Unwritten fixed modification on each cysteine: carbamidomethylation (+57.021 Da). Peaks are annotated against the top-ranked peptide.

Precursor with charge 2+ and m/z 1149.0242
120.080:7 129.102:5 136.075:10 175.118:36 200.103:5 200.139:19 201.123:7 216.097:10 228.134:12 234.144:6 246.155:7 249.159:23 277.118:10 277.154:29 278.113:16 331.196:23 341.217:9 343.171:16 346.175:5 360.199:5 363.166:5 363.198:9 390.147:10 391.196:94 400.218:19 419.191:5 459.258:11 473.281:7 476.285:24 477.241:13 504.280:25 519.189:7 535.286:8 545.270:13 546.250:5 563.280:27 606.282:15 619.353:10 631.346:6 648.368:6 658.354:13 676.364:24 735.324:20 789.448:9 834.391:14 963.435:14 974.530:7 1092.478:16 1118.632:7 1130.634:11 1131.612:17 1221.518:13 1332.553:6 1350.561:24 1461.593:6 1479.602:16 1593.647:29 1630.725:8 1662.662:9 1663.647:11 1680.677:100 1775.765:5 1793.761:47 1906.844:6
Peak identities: y1 +R = 175.118; y3 +ST = 363.198; y4 +N = 477.241; y5 +E = 606.282; y6 +E = 735.324; y7 +V = 834.391; y8 +E = 963.435; y9 +E = 1092.478; y10 +E = 1221.518; y11 +E = 1350.561; y12 +E = 1479.602; y13 +N = 1593.647; y14 +S = 1680.677; y15 +I = 1793.761; y16 +I = 1906.844; b2 +LY = 277.154; b3 +N = 391.196; b4 +I = 504.280; y3-NH3 = 346.175; y11-H2O = 1332.553; y12-H2O = 1461.593; y14-H2O = 1662.662; y14-NH3 = 1663.647; y15-H2O = 1775.765; a2 = 249.159; a4 = 476.285; int NI-CO = 200.139; int IS = 201.123; int NI = 228.134; int YN = 278.113; int NII = 341.217; imm(Y) = 136.075
Sequences that fit:
* LYNIISNEEEEEVEENSTR, 99%
Modifications: none | Explained intensity: 68% | Cleavages seen: 16 of 18 | Protein match: General vesicular transport factor p115 (USO1, O60763) | Residues: 86-104 | Protein's organism: Homo sapiens | Observed mass: 2296.034 Da

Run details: Species: Homo sapiens. Experimental condition: clinical group: histologically normal; time: fetal; material: liver; extract: basic reversed-phase peptide fractionation; method: basic reversed-phase fractionation, LTQ Orbitrap Elite; fraction: 01. Ions fragmented via HCD.